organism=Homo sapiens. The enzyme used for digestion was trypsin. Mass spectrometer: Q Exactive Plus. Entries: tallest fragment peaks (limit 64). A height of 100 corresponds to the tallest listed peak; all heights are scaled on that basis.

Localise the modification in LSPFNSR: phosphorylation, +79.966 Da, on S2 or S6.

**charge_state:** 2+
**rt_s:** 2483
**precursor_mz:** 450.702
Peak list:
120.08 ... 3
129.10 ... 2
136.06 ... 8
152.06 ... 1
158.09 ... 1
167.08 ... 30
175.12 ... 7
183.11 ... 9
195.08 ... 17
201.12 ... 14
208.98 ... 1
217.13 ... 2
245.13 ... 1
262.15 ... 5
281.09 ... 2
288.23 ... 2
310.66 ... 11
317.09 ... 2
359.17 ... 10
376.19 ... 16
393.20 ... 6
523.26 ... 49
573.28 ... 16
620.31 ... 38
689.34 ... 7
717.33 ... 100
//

With the modification on S2 there is a fit to y3 at 376.19, y4 at 523.26 and y5 at 620.31; with it on S6 there is not. S2 is the modified position, so the peptide reads LS(ph)PFNSR.

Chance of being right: 99%
Fragment matches:
* 120.08 = Imm-F
* 158.09 = y1-NH3
* 175.12 = y1
* 183.11 = b2-H3PO4
* 217.13 = internal PF-CO
* 245.13 = internal PF
* 262.15 = y2
* 281.09 = b2
* 310.66 = y5²⁺
* 359.17 = y3-NH3
* 376.19 = y3
* 523.26 = y4
* 620.31 = y5
* 689.34 = y6-H3PO4